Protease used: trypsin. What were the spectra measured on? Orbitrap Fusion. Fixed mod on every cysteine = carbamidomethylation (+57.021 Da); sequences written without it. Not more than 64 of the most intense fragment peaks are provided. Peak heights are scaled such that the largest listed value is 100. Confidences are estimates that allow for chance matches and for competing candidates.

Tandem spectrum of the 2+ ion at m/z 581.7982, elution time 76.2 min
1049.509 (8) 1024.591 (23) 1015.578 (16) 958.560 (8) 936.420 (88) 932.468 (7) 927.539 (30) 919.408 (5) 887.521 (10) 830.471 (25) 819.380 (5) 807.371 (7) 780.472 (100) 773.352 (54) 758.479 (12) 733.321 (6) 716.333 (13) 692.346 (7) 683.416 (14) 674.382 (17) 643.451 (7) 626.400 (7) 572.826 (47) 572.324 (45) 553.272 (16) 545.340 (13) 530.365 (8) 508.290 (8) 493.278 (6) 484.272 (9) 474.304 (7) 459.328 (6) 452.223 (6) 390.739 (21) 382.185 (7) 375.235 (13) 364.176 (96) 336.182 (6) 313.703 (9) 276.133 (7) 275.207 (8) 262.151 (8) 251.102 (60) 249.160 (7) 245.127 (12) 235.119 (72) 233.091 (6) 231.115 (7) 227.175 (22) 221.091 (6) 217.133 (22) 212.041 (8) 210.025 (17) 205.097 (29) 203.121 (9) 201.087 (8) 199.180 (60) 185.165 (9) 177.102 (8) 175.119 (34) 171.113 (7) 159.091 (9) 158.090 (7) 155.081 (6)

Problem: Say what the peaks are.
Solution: 158.09 [y(1)-NH3] | 175.12 [y(1)] | 199.18 [a(2)] | 227.18 [b(2)] | 452.22 [y(3)] | 553.27 [y(4)] | 716.33 [y(5)] | 773.35 [y(6)] | 936.42 [y(7)] | 1049.51 [y(8)]

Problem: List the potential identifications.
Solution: LLYGYTNYR
Reliability: very high

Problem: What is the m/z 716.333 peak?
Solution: The peak at m/z 716.333 is the ion y(5), which here means the last 5 residues (YTNYR), charge 1+.

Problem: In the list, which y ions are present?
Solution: y1, y3, y4, y5, y6, y7 and y8.

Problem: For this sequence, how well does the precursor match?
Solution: Calculated m/z 581.7982 implies an error of 0.0 ppm.